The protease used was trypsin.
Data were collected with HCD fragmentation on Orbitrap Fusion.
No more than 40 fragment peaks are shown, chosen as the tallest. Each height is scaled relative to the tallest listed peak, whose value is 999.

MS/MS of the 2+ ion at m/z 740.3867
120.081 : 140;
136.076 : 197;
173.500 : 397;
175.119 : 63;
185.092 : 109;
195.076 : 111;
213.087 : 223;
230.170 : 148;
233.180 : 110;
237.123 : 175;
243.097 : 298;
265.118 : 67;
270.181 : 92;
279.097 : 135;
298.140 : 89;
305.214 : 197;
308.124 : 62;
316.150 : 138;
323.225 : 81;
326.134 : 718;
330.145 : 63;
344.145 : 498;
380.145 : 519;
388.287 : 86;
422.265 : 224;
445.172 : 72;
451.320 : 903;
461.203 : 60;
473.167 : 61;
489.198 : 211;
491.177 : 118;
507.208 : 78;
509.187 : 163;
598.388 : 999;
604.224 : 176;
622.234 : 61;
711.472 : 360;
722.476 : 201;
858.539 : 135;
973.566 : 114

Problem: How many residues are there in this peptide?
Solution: 9 residues.

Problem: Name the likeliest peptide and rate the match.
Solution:
#1 (ac)-AETYDFLFK(tmtpro)	near certain, 99%

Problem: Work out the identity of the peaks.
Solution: 120.081 is imm. F; 136.076 is imm. Y; 237.123 is TY-CO internal; 243.097 is b2; 265.118 is TY internal; 279.097 is YD internal; 305.214 is whole tag; 316.150 is a3; 326.134 is b3-H2O; 344.145 is b3; 380.145 is TYD internal; 451.320 is y1; 489.198 is b4-H2O; 507.208 is b4; 509.187 is ETYD internal; 598.388 is y2; 604.224 is b5-H2O; 622.234 is b5; 711.472 is y3; 858.539 is y4; 973.566 is y5